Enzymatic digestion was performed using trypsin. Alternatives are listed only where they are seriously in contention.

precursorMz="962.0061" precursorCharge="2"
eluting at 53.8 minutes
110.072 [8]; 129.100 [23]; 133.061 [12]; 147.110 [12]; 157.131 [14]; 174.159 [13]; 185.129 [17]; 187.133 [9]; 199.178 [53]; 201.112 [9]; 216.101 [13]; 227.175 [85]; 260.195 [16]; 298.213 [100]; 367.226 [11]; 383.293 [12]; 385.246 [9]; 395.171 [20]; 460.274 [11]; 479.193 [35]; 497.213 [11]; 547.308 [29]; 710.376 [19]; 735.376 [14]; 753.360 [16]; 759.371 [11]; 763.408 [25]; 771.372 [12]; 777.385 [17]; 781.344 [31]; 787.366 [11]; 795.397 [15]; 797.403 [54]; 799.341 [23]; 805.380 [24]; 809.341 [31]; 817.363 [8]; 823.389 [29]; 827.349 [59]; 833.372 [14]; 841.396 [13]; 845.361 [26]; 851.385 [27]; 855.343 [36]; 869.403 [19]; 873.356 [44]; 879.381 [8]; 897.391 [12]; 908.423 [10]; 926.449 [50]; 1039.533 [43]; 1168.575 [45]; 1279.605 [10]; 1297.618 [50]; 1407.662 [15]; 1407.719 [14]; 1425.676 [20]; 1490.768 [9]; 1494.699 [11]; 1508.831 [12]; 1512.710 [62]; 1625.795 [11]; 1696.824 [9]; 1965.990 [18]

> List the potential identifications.
LLALSQEELESYSAELK
ID confidence: 0.99

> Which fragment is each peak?
147.110 y1 +K, 260.195 y2 +L, 460.274 y4 +AE, 547.308 y5 +S, 710.376 y6 +Y, 797.403 y7 +S, 926.449 y8 +E, 1039.533 y9 +L, 1168.575 y10 +E, 1297.618 y11 +E, 1425.676 y12 +Q, 1512.710 y13 +S, 1625.795 y14 +L, 1696.824 y15 +A, 227.175 b2 +LL, 298.213 b3 +A, 1279.605 y11-H2O, 1407.662 y12-H2O, 1494.699 y13-H2O, 199.178 a2, 185.129 LA internal, 385.246 LALS internal